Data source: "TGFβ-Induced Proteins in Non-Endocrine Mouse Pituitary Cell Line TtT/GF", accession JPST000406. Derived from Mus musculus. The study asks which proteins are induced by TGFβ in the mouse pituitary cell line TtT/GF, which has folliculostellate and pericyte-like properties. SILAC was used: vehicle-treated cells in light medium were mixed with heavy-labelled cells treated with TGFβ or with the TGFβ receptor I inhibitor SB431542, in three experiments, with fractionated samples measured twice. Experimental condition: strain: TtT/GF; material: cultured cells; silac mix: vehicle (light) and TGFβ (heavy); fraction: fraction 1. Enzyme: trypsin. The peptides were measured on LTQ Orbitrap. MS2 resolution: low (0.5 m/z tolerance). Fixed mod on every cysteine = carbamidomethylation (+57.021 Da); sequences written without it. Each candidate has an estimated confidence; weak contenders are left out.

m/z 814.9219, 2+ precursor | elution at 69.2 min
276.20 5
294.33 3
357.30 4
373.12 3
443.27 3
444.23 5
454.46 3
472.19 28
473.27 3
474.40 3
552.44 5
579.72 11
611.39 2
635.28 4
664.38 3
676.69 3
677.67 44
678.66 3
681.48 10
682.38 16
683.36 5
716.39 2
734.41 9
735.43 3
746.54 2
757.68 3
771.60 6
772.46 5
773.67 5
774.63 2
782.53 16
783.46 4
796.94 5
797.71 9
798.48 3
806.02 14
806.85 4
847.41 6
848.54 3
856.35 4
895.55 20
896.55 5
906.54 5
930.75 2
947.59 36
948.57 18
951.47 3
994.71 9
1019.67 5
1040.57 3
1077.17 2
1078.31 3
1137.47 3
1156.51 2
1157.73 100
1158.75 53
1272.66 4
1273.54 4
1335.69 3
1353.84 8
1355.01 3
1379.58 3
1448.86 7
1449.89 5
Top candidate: DCPVPLPGDGDLLVR[Label:13C(6)] (98%)
Molecular formula: C64[13C]6H115N19O23S
Calculated mass: 1627.8335 Da
Error: -2.6 ppm
Explained intensity: 64%
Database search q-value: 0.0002
Source protein: Prostaglandin reductase-3 (Ptgr3, Q8BGC4)
Location: 54-68
Residues the ladder does not order: D1-C2, P5-L6, P7-D9, G10-V14
Fragment annotation:
276.20 5 b2
294.33 3 unknown
357.30 4 unknown
373.12 3 b3
443.27 3 unknown
444.23 5 a4
454.46 3 unknown
472.19 28 b4
473.27 3 b4 iso1
474.40 3 unknown
552.44 5 unknown
579.72 11 y11++
611.39 2 unknown
635.28 4 unknown
664.38 3 b6-H2O
676.69 3 unknown
677.67 44 y13++
678.66 3 unknown
681.48 10 unknown
682.38 16 b6
683.36 5 b6 iso1
716.39 2 unknown
734.41 9 unknown
735.43 3 unknown
746.54 2 unknown
757.68 3 unknown
771.60 6 unknown
772.46 5 unknown
773.67 5 unknown
774.63 2 unknown
782.53 16 unknown
783.46 4 unknown
796.94 5 unknown
797.71 9 unknown
798.48 3 unknown
806.02 14 parent-H2O++
806.85 4 unknown
847.41 6 unknown
848.54 3 unknown
856.35 4 unknown
895.55 20 unknown
896.55 5 unknown
906.54 5 unknown
930.75 2 unknown
947.59 36 y9
948.57 18 y9 iso1
951.47 3 b9
994.71 9 unknown
1019.67 5 unknown
1040.57 3 unknown
1077.17 2 unknown
1078.31 3 unknown
1137.47 3 unknown
1156.51 2 unknown
1157.73 100 y11
1158.75 53 y11 iso1
1272.66 4 unknown
1273.54 4 unknown
1335.69 3 unknown
1353.84 8 y13
1355.01 3 y13 iso1
1379.58 3 unknown
1448.86 7 b14
1449.89 5 b14 iso1